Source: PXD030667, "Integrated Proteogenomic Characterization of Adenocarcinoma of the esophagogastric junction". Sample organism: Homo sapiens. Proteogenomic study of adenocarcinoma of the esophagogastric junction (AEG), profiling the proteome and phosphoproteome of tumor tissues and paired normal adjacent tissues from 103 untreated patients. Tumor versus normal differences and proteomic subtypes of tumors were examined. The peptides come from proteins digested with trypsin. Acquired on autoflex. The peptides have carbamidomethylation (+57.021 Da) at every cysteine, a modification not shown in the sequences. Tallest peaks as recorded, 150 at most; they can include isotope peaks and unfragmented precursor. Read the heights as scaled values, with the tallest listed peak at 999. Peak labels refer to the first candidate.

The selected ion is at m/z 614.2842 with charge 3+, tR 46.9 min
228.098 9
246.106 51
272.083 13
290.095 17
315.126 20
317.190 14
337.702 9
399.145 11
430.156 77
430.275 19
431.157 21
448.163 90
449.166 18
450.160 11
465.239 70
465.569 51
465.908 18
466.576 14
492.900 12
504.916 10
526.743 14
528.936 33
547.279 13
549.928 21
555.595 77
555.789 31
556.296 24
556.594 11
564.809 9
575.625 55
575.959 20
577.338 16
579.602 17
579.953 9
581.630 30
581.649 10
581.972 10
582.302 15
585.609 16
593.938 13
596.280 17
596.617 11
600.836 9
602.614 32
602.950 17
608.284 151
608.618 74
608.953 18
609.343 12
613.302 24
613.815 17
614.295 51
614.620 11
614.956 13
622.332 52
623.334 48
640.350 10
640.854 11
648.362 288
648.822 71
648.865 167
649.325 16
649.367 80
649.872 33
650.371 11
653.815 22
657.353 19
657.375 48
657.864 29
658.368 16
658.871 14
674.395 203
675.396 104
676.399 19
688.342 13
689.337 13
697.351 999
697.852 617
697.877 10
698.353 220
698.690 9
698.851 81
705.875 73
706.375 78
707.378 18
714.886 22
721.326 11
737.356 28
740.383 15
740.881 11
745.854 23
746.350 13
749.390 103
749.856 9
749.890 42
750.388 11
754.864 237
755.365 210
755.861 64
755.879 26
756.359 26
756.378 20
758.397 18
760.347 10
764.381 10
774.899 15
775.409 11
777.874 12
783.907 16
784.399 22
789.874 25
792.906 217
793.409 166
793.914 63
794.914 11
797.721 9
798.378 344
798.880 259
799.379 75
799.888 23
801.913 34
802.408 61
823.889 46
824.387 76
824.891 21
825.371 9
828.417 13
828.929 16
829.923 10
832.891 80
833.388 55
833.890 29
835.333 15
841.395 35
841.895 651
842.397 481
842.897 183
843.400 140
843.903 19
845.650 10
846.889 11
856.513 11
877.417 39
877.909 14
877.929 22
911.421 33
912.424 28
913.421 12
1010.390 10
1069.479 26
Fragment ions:
317.190: y3
430.275: y4
577.338: y5
674.395: y6
337.702: y6 2+
841.395: y7
555.789: y9 2+
648.822: y11 2+
697.351: y12 2+
754.864: y13 2+
798.378: y14 2+
841.895: y15 2+
877.417: y16 2+
246.106: b3
448.163: b5
657.375: y6-NH3
856.513: y8-H3PO4
547.279: y9-NH3 2+
648.362: y12-H3PO4 2+
688.342: y12-H2O 2+
705.875: y13-H3PO4 2+
745.854: y13-H2O 2+
749.390: y14-H3PO4 2+
789.874: y14-NH3 2+
792.906: y15-H3PO4 2+
832.891: y15-H2O 2+
828.417: y16-H3PO4 2+
228.098: b3-H2O
315.126: b4-H2O
430.156: b5-H2O
1069.479: b11-H3PO4
825.371: b16-NH3 2+
581.630: parent-H3PO4 3+
608.284: parent-H2O 3+
290.095: internal SSD
431.157: b5-H2O isotope
449.166: b5 isotope
608.618: parent-H2O 3+ isotope
608.953: parent-H2O 3+ 2nd isotope
648.865: y12-H3PO4 2+ isotope
649.325: y11 2+ isotope
649.367: y12-H3PO4 2+ 2nd isotope
649.872: y12-H3PO4 2+ 3rd isotope
675.396: y6 isotope
676.399: y6 2nd isotope
697.852: y12 2+ isotope
698.353: y12 2+ 2nd isotope
698.851: y12 2+ 3rd isotope
706.375: y13-H3PO4 2+ isotope
746.350: y13-H2O 2+ isotope
749.890: y14-H3PO4 2+ isotope
750.388: y14-H3PO4 2+ 2nd isotope
755.365: y13 2+ isotope
755.861: y13 2+ 2nd isotope
756.359: y13 2+ 3rd isotope
793.409: y15-H3PO4 2+ isotope
793.914: y15-H3PO4 2+ 2nd isotope
798.880: y14 2+ isotope
799.379: y14 2+ 2nd isotope
799.888: y14 2+ 3rd isotope
833.388: y15-H2O 2+ isotope
833.890: y15-H2O 2+ 2nd isotope
842.397: y15 2+ isotope
842.897: y15 2+ 2nd isotope
843.400: y15 2+ 3rd isotope
Ranking:
1) SASSDPADRLS(ph)PFLAAR (0.99)
Molecular formula: C75H122N23O29P
Theoretical neutral mass: 1839.8516 Da
Mass error: -11.3 ppm
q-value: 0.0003
From protein: TBC1 domain family member 24 (TBC1D24, Q9ULP9)
Species: Homo sapiens
Observed mass: 1839.831 Da
Cleavage: one end was not made by the enzyme
Residues the ladder does not order: A7-D8, R9-L10, A15-R17